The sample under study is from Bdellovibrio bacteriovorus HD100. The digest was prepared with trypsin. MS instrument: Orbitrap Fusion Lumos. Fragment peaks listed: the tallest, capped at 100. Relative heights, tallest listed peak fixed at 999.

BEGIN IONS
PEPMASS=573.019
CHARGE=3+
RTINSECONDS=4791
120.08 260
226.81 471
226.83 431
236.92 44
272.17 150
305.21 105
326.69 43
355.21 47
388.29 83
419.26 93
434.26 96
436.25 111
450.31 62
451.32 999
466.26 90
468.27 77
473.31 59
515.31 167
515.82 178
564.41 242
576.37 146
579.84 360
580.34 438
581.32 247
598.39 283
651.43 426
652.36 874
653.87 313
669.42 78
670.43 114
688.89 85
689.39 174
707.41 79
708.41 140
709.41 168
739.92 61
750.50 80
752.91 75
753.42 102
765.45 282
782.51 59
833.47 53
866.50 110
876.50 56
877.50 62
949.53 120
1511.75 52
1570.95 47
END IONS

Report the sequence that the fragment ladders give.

Precursor m/z 573.019, charge 3+, neutral mass 1716.035 Da.

y ladder (C-terminus first), start = water + proton (19.018):
y1 451.32: +432.30 = K(+304.21)
y2 564.41: +113.09 = L/I
y3 651.43: +87.02 = S
y4 750.50: +99.07 = V
Subtract the last y ion from the whole peptide (MH+): 966.54 = an unassigned stretch

From the N-terminus, the b series, with one proton (1.007) as its origin:
b1 434.26: +433.25 = E with the terminal +304.21
b2 581.32: +147.06 = F
b3 652.36: +71.04 = A
b4 765.45: +113.09 = L/I
b5 866.50: +101.05 = T

Between the cleavages of b 866.50 and y 750.50, by the precursor mass: 101.05 = T

It matches [TMTpro]-EFAITTVSLK[TMTpro], which is 1716.032 Da by calculation. Note that the steps do not separate L from I.

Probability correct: 0.99
Matched peaks: imm F at 120.08, whole tag at 305.21, b1 at 434.26, y1 at 451.32, y2 at 564.41, b2 at 581.32, y3 at 651.43, b3 at 652.36, y4 at 750.50, b4 at 765.45, b5 at 866.50, b6-18 at 949.53